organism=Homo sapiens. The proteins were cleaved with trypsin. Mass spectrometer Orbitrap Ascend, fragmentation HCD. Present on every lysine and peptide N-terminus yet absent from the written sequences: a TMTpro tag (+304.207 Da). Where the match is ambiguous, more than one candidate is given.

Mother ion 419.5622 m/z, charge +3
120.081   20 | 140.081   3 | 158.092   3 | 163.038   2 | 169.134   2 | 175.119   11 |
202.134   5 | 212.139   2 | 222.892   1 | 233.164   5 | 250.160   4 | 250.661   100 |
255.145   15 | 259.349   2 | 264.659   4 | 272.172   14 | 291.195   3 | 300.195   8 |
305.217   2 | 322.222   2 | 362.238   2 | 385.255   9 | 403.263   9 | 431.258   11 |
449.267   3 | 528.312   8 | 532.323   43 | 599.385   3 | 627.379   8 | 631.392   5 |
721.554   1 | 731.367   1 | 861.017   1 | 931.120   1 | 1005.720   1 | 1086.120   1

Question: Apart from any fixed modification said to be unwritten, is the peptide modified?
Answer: Yes. To be listed: phosphorylation on S2.

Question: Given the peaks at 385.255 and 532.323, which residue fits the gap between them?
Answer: With a residue mass of 147.068, phenylalanine (F) matches the gap of 147.068.

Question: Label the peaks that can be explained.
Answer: 175.119 (y1) | 272.172 (y2) | 385.255 (y3) | 532.323 (y4) | 631.392 (y5) | 362.238 (b1) | 158.092 (y1-NH3) | 255.145 (y2-NH3) | 431.258 (b2-H3PO4) | 528.312 (b3-H3PO4) | 627.379 (b4-H3PO4) | 120.081 (imm(F)) | 305.217 (whole tag)

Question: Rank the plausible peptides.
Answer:
1. GS(+79.97)PVFLPR, 99%

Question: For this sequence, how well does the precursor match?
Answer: -0.2 ppm, based on a calculated m/z of 419.5623.

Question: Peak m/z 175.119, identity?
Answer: Ion y1 is the peak at m/z 175.119: the last residue (R), charge 1+.